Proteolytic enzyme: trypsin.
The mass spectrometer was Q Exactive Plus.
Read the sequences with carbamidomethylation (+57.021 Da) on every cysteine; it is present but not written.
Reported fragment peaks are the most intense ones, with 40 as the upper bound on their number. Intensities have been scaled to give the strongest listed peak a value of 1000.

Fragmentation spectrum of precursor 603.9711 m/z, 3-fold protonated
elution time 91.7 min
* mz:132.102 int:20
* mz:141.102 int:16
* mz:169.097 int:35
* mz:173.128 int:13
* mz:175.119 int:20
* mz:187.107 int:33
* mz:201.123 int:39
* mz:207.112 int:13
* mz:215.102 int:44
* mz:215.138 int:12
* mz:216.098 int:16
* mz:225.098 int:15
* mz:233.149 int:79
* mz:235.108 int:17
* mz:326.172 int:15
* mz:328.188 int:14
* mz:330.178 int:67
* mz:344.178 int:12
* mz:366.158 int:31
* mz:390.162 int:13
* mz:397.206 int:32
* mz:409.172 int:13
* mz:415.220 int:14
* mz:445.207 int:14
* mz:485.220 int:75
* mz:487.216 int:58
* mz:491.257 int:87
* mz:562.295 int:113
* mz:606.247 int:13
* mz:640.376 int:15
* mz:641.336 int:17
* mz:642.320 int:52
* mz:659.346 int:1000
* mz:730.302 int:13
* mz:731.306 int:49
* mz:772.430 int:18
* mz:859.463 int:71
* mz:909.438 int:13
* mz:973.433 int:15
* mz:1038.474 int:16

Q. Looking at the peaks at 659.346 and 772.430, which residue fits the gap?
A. The peaks are 113.084 apart, matching leucine or isoleucine (L/I) with residue mass 113.084.

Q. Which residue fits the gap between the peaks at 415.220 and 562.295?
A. Gap 147.075: phenylalanine (F), residue mass 147.068.

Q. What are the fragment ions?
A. {"y1": 175.119, "y4": 491.257, "y6": 659.346, "y6²⁺": 330.178, "y7": 772.430, "y8": 859.463, "b2": 215.102, "b3": 328.188, "b4": 415.220, "b5": 562.295, "b10": 1038.474, "y6-H2O": 641.336, "y6-NH3": 642.320, "b4-H2O": 397.206, "a2": 187.107, "internal-PA-CO": 141.102, "internal-PA": 169.097, "internal-LS-CO": 173.128, "internal-LS": 201.123, "internal-SF-CO": 207.112, "internal-SQ": 216.098, "internal-SF": 235.108, "internal-SSSQ": 390.162, "internal-SFSS": 409.172}

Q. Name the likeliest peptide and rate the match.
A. VDLSFSSSQSLPASQTR
Est. probability: 99%
Next best: -

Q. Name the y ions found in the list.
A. y1, y4, y6, y7 and y8.